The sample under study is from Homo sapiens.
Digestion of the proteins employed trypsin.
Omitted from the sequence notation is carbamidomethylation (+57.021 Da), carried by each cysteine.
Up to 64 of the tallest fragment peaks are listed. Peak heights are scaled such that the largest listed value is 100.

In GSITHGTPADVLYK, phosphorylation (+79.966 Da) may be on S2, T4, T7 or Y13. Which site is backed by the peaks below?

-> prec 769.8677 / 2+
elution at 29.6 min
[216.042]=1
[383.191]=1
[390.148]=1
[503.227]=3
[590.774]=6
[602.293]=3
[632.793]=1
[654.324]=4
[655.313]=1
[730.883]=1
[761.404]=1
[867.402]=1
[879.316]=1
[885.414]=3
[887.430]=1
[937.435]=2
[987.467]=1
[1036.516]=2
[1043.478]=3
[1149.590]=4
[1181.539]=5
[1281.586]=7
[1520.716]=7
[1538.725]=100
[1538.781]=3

The modification is on Y13: GSITHGTPADVLY[Phospho]K. Y13, not T7, is consistent with y(4) at 602.293, b(7) at 654.324 and b(12) at 1149.590. Localization to Y13 is in line with y(10)++ at 590.774, b(7) at 654.324 and b(12) at 1149.590; localization to T4 is not. Agreement with y(10)++ at 590.774, b(7) at 654.324 and y(11) at 1281.586 is found for Y13 but not for S2.

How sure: very high, 99%
What each peak is:
y(2): 390.148
y(3): 503.227
y(4): 602.293
y(7): 885.414
y(9): 1043.478
y(10)++: 590.774
y(11): 1281.586
b(7): 654.324
b(10): 937.435
b(11): 1036.516
b(12): 1149.590
y(7)-H2O: 867.402
y(11)-NH3++: 632.793
precursor: 1538.725
PADV internal: 383.191
imm Y(ph): 216.042